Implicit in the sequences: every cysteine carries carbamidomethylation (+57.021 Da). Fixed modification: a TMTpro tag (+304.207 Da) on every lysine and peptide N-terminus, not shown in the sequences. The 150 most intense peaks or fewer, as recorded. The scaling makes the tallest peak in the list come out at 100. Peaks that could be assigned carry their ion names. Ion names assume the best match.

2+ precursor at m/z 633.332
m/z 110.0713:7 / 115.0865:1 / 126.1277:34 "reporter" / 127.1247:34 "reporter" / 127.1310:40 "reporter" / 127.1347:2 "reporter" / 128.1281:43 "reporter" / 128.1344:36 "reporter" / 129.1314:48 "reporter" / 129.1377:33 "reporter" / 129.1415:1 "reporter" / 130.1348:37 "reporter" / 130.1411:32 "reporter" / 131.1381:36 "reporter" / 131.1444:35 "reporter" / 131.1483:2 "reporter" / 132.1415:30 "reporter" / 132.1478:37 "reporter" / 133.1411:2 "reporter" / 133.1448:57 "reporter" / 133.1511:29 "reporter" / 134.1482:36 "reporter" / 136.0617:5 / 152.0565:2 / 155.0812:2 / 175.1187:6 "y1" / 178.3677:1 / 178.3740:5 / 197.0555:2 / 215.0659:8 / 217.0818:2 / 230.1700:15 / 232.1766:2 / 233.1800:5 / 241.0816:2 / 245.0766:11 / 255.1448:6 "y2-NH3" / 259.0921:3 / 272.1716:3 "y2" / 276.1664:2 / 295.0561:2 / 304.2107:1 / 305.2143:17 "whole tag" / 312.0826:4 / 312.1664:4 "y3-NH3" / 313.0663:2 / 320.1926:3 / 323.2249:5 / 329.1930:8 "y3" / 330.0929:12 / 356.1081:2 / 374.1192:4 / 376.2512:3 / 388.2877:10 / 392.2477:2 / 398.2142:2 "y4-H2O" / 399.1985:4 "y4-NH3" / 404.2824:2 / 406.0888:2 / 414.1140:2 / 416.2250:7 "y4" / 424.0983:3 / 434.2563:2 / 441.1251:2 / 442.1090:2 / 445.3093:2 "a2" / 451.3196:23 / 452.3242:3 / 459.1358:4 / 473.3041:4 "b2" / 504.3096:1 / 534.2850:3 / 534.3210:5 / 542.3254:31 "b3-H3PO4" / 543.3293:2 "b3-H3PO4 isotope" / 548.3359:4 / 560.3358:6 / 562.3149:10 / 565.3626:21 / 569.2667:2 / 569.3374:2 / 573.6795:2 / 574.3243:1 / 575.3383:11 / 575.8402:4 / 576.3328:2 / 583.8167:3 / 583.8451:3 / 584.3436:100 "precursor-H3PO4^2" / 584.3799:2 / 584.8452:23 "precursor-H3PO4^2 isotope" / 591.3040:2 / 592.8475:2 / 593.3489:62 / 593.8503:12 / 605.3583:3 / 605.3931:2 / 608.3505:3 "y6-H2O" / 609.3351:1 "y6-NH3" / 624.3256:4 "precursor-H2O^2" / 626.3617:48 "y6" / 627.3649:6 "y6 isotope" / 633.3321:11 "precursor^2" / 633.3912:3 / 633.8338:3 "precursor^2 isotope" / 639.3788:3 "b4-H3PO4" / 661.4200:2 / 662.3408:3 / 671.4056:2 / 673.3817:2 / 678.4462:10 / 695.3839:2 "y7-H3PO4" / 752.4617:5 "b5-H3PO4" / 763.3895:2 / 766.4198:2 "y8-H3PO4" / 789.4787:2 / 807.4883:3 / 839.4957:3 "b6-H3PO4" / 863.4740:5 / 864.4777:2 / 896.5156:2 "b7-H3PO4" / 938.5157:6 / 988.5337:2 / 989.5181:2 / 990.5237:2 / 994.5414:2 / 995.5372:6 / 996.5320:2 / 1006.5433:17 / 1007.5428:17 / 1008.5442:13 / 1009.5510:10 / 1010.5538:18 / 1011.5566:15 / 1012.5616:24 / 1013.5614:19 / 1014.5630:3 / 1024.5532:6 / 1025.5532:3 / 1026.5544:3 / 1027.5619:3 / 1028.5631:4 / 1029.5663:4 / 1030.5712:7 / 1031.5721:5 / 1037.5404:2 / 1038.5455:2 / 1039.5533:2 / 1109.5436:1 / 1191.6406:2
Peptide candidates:
1. PAS[Phospho]PLSGPR [0.99]
Modified residues: phosphorylation on S3; Formula: C46[13C]7H90N13[15N]2O18P; Matched intensity: 62%; Protein match: 28S rRNA (uridine-N(3))-methyltransferase (Spout1, Q3UHX9); Residues: 376-384; Neutral mass: 1264.649 Da; Order not fixed by the main ion series: P1-A2, P4-L5

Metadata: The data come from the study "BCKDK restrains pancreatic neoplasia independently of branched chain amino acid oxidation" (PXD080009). The sample originates from Mus musculus. Sample conditions: material: pancreas tissue; extract: phosphopeptide enrichment (Fe-NTA). The enzyme used for digestion was trypsin. Setup: Orbitrap Fusion Lumos, HCD.